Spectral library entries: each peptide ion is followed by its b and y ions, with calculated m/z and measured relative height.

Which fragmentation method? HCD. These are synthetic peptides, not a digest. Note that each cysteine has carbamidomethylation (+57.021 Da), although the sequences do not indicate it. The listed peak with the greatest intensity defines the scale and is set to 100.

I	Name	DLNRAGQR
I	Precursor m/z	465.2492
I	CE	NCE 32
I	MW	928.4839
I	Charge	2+
175.119/46% "y_1"
229.118/8% "b_2"
360.199/12% "y_3"
407.736/100% "y_7 2+"
431.236/17% "y_4"
499.262/8% "b_4"
570.299/17% "b_5"
627.321/8% "b_6"
755.379/17% "b_7"

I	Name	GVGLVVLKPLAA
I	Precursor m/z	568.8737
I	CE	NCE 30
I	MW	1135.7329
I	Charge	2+
157.097/22% "b_2"
161.092/9% "y_2"
214.119/73% "b_3"
327.203/60% "b_4"
371.229/84% "y_4"
426.271/43% "b_5"
499.324/51% "y_5"
612.408/43% "y_6"
638.424/6% "b_7"
711.476/100% "y_7"
810.545/81% "y_8"
976.655/11% "b_10"
980.650/20% "y_10"

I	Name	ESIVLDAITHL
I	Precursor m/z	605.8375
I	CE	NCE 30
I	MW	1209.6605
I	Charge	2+
217.082/24% "b_2"
269.161/37% "y_2"
330.166/33% "b_3"
370.208/38% "y_3"
429.234/11% "b_4"
483.293/8% "y_4"
554.330/20% "y_5"
669.357/72% "y_6"
782.441/100% "y_7"
881.509/53% "y_8"

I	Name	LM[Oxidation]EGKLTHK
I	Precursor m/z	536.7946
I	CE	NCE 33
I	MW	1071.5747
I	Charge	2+
147.113/43% "y_1"
261.127/31% "b_2"
284.172/27% "y_2"
342.214/3% "y_6 2+"
385.219/18% "y_3"
390.169/9% "b_3"
406.735/8% "y_7 2+"
463.742/5% "b_8 2+"
480.253/56% "y_8 2+"
498.303/19% "y_4"
575.286/7% "b_5"
626.398/5% "y_5"
683.420/45% "y_6"
688.370/4% "b_6"
789.417/8% "b_7"
812.462/100% "y_7"
926.476/14% "b_8"
959.498/11% "y_8"

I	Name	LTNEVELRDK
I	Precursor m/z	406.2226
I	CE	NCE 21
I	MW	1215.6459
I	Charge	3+
147.113/2% "y_1"
215.139/13% "b_2"
266.166/3% "y_4 2+"
380.222/4% "y_6 2+"
444.743/5% "y_7 2+"
458.225/1% "b_4"
501.764/82% "y_8 2+"
531.325/3% "y_4"
535.777/1% "b_9 2+"
552.288/100% "y_9 2+"
660.367/5% "y_5"
759.436/5% "y_6"
888.479/1% "y_7"

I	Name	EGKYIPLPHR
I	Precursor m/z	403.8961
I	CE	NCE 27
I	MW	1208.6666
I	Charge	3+
175.119/12% "y_1"
205.119/15% "y_3 2+"
310.187/4% "y_5 2+"
312.178/6% "y_2"
344.687/5% "b_6 2+"
409.231/100% "y_3"
478.230/3% "b_4"
522.315/5% "y_4"
591.314/15% "b_5"
619.367/12% "y_5"
688.366/5% "b_6"
801.451/1% "b_7"

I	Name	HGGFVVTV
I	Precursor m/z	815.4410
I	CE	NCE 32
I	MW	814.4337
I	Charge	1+
195.088/25% "b_2"
219.134/2% "y_2"
252.109/15% "b_3"
318.202/2% "y_3"
399.178/62% "b_4"
498.246/100% "b_5"
597.314/69% "b_6"
698.362/15% "b_7"

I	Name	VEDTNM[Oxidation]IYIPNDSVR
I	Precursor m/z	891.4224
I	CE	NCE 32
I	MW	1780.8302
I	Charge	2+
175.119/5% "y_1"
229.118/5% "b_2"
344.145/5% "b_3"
361.219/10% "y_3"
445.193/2% "b_4"
476.246/2% "y_4"
559.236/2% "b_5"
590.289/2% "y_5"
669.330/1% "y_11 2+"
687.342/100% "y_6"
706.271/7% "b_6"
800.426/25% "y_7"
819.355/3% "b_7"
963.489/46% "y_8"
982.419/2% "b_8"
1076.573/16% "y_9"
1223.609/4% "y_10"
1337.652/2% "y_11"

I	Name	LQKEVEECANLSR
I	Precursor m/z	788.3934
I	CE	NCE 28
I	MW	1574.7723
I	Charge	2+
175.119/4% "y_1"
242.150/36% "b_2"
262.151/6% "y_2"
370.245/7% "b_3"
375.235/3% "y_3"
489.278/5% "y_4"
499.287/25% "b_4"
560.315/6% "y_5"
598.356/13% "b_5"
667.822/100% "y_11 2+"
720.346/15% "y_6"
727.398/6% "b_6"
731.851/14% "y_12 2+"
849.388/22% "y_7"
856.441/3% "b_7"
978.431/44% "y_8"
1016.472/2% "b_8"
1077.499/42% "y_9"
1087.509/2% "b_9"
1206.542/51% "y_10"
1314.636/3% "b_11"
1334.637/38% "y_11"
1401.668/2% "b_12"

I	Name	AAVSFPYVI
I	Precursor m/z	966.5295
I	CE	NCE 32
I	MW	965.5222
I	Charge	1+
143.081/7% "b_2"
231.170/21% "y_2"
242.150/16% "b_3"
329.182/16% "b_4"
394.234/8% "y_3"
476.250/10% "b_5"
491.286/100% "y_4"
573.303/4% "b_6"
638.355/13% "y_5"
736.366/5% "b_7"
835.435/2% "b_8"